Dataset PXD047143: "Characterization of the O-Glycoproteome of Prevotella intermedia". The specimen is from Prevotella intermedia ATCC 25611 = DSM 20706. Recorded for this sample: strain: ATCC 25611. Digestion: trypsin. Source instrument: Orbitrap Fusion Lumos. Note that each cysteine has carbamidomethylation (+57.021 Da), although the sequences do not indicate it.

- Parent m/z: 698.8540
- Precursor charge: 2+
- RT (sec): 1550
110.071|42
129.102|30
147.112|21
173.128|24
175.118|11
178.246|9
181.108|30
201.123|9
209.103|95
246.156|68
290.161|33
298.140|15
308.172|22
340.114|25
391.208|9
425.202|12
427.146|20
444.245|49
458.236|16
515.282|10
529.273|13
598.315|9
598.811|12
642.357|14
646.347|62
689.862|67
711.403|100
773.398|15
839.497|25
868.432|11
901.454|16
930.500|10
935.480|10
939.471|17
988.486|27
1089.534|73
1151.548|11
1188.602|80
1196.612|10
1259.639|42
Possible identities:
  HAVTSQMIAPDAR [99%]
Modifications: none
Elemental formula: C58H97N19O19S
Calculated mass: 1395.6929 Da
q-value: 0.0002
Precursor neutral mass: 1395.693 Da
Residues the ladder does not order: P10-D11
Fragment annotation:
* 175.118 = y1
* 246.156 = y2
* 458.236 = y4
* 529.273 = y5
* 642.357 = y6
* 773.398 = y7
* 901.454 = y8
* 988.486 = y9
* 1089.534 = y10
* 1188.602 = y11
* 1259.639 = y12
* 209.103 = b2
* 308.172 = b3
* 868.432 = b8
* 939.471 = b9
* 1151.548 = b11
* 290.161 = b3-H2O
* 391.208 = b4-H2O
* 181.108 = a2
* 173.128 = VT-CO internal
* 201.123 = VT internal
* 110.071 = imm H